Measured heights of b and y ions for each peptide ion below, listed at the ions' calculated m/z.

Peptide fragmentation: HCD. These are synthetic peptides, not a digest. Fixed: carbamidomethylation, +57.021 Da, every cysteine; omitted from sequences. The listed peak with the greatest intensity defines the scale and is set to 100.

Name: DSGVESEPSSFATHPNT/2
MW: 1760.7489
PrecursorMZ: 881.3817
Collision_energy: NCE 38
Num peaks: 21
120.066 1 y1+
203.066 13 b2+
234.108 6 y2+
260.088 45 b3+
331.161 100 y3+
359.156 25 b4+
468.220 27 y4+
488.199 8 b5+
529.749 3 y10++
569.268 13 y5+
575.231 4 b6+
640.305 12 y6+
702.307 2 y13++
704.273 1 b7+
787.373 5 y7+
874.405 6 y8+
961.437 5 y9+
1058.490 34 y10+
1187.533 3 y11+
1274.565 5 y12+
1403.607 1 y13+

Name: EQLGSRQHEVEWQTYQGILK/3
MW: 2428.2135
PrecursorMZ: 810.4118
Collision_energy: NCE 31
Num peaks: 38
147.113 40 y1+
258.108 56 b2+
260.197 47 y2+
371.193 5 b3+
373.281 7 y3+
430.302 37 y4+
468.736 30 b8++
533.257 100 b9++
558.361 19 y5+
582.791 53 b10++
633.330 7 y10++
647.313 82 b11++
671.347 8 b6+
721.424 29 y6+
740.352 25 b12++
799.406 22 b7+
804.382 46 b13++
815.915 3 y13++
822.472 69 y7+
854.906 10 b14++
936.437 24 b15++
936.465 24 b8+
950.531 38 y8+
957.995 5 y15++
1000.466 9 b16++
1028.977 29 b17++
1030.021 44 y17++
1065.507 14 b9+
1085.519 5 b18++
1086.563 38 y18++
1136.610 47 y9+
1150.593 5 y19++
1164.576 12 b10+
1265.652 32 y10+
1293.618 22 b11+
1364.721 14 y11+
1479.698 7 b12+
1493.763 5 y12+

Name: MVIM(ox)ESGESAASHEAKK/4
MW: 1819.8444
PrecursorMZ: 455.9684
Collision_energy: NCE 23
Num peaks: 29
147.113 3 y1+
231.116 10 b2+
310.166 6 y9+++
344.200 4 b3+
346.245 1 y3+
350.193 1 y6++
353.181 1 y10+++
372.188 4 y11+++
385.711 11 y7++
401.198 6 y12+++
421.230 15 y8++
464.746 63 y9++
475.287 1 y4+
491.236 11 b4+
493.224 4 y14+++
529.267 19 y10++
530.919 19 y15+++
557.778 100 y11++
563.942 5 y16+++
601.294 18 y12++
612.346 1 y5+
620.278 12 b5+
665.815 6 y13++
699.378 1 y6+
707.310 4 b6+
739.333 5 y14++
764.332 5 b7+
770.416 2 y7+
893.374 4 b8+

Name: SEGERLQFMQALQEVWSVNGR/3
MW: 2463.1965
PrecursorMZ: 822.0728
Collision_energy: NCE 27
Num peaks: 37
175.119 5 y1+
217.082 2 b2+
232.140 8 y2+
346.183 13 y3+
359.685 4 y6++
409.219 2 y7++
445.252 16 y4+
474.233 5 b8++
532.284 52 y5+
539.753 7 b9++
559.247 2 b5+
603.782 18 b10++
639.301 41 b11++
672.331 4 b6+
695.843 10 b12++
718.363 100 y6+
759.872 9 b13++
800.390 17 b7+
817.432 42 y7+
824.393 22 b14++
873.928 3 b15++
946.474 48 y8+
947.458 37 b8+
966.967 8 b16++
1010.483 4 b17++
1074.533 46 y9+
1078.499 21 b9+
1124.568 3 y19++
1187.617 15 y10+
1206.557 15 b10+
1258.654 9 y11+
1277.594 25 b11+
1386.712 3 y12+
1390.678 19 b12+
1518.737 3 b13+
1647.780 4 b14+
1746.848 3 b15+

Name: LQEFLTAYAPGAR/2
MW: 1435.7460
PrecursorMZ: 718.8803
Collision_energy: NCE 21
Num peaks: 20
175.119 3 y1+
242.150 62 b2+
303.178 2 y3+
371.193 30 b3+
400.230 63 y4+
471.267 45 y5+
518.261 29 b4+
598.309 4 y11++
631.345 31 b5+
634.331 65 y6+
662.338 8 y12++
705.368 53 y7+
732.393 15 b6+
803.430 15 b7+
806.416 100 y8+
919.500 41 y9+
966.493 13 b8+
1037.530 19 b9+
1066.568 34 y10+
1195.611 62 y11+

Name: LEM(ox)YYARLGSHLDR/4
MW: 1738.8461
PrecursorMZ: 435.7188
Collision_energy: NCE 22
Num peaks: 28
175.119 2 y1+
202.119 1 y3++
243.134 18 b2+
270.648 2 y4++
290.146 2 y2+
314.164 1 y5++
342.193 2 y9+++
342.675 1 y6++
390.169 2 b3+
396.548 5 y10+++
399.217 1 y7++
403.230 6 y3+
446.548 3 b11+++
450.902 22 y11+++
477.267 2 y8++
484.243 1 b12+++
499.914 100 y12+++
512.786 10 y9++
522.585 1 b13+++
540.289 1 y4+
542.928 45 y13+++
594.318 16 y10++
627.321 1 y5+
669.319 1 b11++
675.849 18 y11++
684.342 1 y6+
749.367 1 y12++
797.426 1 y7+

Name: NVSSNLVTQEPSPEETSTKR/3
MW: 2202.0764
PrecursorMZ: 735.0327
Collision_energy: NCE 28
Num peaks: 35
175.119 4 y1+
214.119 46 b2+
301.151 8 b3+
303.214 1 y2+
361.196 1 y6++
388.183 1 b4+
404.262 1 y3+
474.243 17 y8++
491.294 2 y4+
517.759 2 y9++
566.286 25 y10++
592.341 4 y5+
615.310 9 b6+
630.807 5 y11++
694.836 4 y12++
714.378 5 b7+
721.384 3 y6+
745.360 35 y13++
794.894 26 y14++
815.426 2 b8+
850.427 1 y7+
851.436 10 y15++
908.458 10 y16++
943.484 2 b9+
947.479 12 y8+
951.974 15 y17++
995.490 100 y18++
1034.511 4 y9+
1045.024 2 y19++
1072.527 1 b10+
1131.564 43 y10+
1260.607 8 y11+
1388.665 4 y12+
1489.713 11 y13+
1588.781 1 y14+

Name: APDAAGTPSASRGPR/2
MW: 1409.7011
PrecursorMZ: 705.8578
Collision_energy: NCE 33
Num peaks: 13
175.119 9 y1+
284.124 15 b3+
329.193 5 y3+
355.161 14 b4+
414.228 7 y8++
426.198 9 b5+
493.262 7 y10++
528.781 5 y11++
564.299 100 y12++
621.813 28 y13++
670.339 15 y14++
827.448 14 y8+
985.517 7 y10+

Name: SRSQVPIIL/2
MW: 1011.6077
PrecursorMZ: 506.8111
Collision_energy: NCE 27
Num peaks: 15
132.102 8 y1+
244.140 1 b2+
245.186 25 y2+
279.653 2 b5++
328.180 39 b6++
358.270 1 y3+
384.722 9 b7++
441.264 7 b8++
455.323 7 y4+
459.231 2 b4+
554.391 1 y5+
558.299 30 b5+
655.352 1 b6+
768.436 100 b7+
881.520 20 b8+

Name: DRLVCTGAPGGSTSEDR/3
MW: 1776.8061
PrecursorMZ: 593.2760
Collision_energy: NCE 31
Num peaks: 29
175.119 8 y1+
242.648 1 b4++
272.135 1 b2+
290.146 5 y2+
304.138 1 y5++
322.663 1 b5++
373.187 1 b6++
385.219 1 b3+
401.697 3 b7++
419.188 2 y3+
437.216 2 b8++
453.202 100 y9++
484.288 6 b4+
485.742 1 b9++
488.720 2 y10++
506.221 6 y4+
514.253 1 b10++
607.268 7 y5+
644.318 4 b5+
694.300 5 y6+
745.366 2 b6+
751.322 16 y7+
802.388 29 b7+
808.343 41 y8+
873.425 60 b8+
905.396 50 y9+
976.433 1 y10+
1027.499 1 b10+
1033.454 1 y11+